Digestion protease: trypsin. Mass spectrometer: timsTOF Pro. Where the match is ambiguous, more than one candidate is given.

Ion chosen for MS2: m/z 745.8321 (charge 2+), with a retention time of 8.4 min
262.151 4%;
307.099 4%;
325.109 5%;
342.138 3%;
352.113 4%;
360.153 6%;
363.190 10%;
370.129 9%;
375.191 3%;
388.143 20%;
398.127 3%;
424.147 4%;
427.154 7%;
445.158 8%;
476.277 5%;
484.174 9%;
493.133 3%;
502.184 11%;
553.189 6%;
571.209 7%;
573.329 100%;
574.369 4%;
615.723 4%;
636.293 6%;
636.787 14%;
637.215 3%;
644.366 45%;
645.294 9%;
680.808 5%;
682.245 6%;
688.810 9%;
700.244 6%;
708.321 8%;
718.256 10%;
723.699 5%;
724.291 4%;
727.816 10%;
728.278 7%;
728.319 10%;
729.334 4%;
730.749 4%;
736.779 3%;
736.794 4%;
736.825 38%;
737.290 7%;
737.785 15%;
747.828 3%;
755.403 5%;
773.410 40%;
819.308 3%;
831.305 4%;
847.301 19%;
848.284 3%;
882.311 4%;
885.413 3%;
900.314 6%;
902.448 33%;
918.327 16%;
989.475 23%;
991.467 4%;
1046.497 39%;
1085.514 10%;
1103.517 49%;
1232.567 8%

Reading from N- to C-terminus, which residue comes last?
It is arginine (R).

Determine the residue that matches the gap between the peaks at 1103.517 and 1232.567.
The residue mass of glutamate (E) is 129.043, which matches the gap of 129.050.

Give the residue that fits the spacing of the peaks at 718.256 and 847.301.
Taking the difference yields 129.045, in agreement with glutamate (E), residue mass 129.043.

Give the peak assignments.
y3+ = 363.190, y4+ = 476.277, y5+ = 573.329, y6+ = 644.366, y7+ = 773.410, y8+ = 902.448, y9+ = 989.475, y10+ = 1046.497, y11+ = 1103.517, y12+ = 1232.567, y13++ = 645.294, y14++ = 688.810, b5+ = 388.143, b6+ = 445.158, b7+ = 502.184, b9+ = 718.256, b10+ = 847.301, b11+ = 918.327, y7-H2O+ = 755.403, y8-NH3+ = 885.413, y11-H2O+ = 1085.514, y13-H2O++ = 636.293, y13-NH3++ = 636.787, y15-H2O++ = 708.321, b5-H2O+ = 370.129, b6-H2O+ = 427.154, b7-H2O+ = 484.174, b8-H2O+ = 571.209, b9-H2O+ = 700.244, b11-H2O+ = 900.314, a10+ = 819.308, parent-H2O++ = 736.825

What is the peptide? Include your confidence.
GGSGEGGSEEAPLSTR
Certainty: firm

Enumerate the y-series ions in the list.
y3, y4, y5, y6, y7, y8, y9, y10, y11, y12, y13 and y14.

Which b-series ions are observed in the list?
b5, b6, b7, b9, b10 and b11.

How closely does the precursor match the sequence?
Calc. m/z 745.8395, error -9.9 ppm.